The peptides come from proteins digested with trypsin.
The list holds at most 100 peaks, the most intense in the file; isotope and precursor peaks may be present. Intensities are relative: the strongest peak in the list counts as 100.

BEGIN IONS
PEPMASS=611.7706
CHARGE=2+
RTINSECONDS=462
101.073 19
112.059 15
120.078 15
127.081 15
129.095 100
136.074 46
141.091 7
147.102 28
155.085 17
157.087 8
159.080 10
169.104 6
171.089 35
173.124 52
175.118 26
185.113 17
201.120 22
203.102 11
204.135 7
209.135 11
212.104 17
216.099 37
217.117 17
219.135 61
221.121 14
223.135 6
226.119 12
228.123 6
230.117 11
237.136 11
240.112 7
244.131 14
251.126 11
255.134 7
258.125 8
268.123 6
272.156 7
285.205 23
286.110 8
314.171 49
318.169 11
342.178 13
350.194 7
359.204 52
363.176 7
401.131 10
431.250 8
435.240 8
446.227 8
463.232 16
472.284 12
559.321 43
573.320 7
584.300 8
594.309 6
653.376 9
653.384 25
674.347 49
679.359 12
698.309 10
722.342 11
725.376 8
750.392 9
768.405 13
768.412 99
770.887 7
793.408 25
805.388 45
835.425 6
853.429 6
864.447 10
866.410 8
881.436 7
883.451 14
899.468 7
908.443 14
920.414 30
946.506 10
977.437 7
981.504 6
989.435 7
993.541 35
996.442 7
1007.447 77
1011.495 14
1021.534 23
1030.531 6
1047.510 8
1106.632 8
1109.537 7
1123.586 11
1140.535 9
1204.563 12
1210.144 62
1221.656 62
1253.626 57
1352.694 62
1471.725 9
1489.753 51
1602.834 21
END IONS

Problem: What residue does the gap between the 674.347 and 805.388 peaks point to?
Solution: The residue mass of methionine (M) is 131.040, which matches the gap of 131.041.

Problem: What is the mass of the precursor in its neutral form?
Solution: Subtract 1.00728 from the m/z and multiply the result by 2: 1221.527 Da.

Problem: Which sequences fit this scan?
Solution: TNSDMDSIPSR
Probability correct: 0.99

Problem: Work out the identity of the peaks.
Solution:
175.118 y1
359.204 y3
472.284 y4
559.321 y5
674.347 y6
805.388 y7
920.414 y8
1007.447 y9
216.099 b2
342.178 y3-NH3
989.435 y9-H2O
401.131 b4-NH3

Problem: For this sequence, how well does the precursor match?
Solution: The calculated value is m/z 611.7721, and the resulting error is -2.4 ppm.

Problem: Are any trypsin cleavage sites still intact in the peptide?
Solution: Zero.

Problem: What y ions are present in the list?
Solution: y1, y3, y4, y5, y6, y7, y8 and y9.

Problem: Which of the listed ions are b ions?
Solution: b2.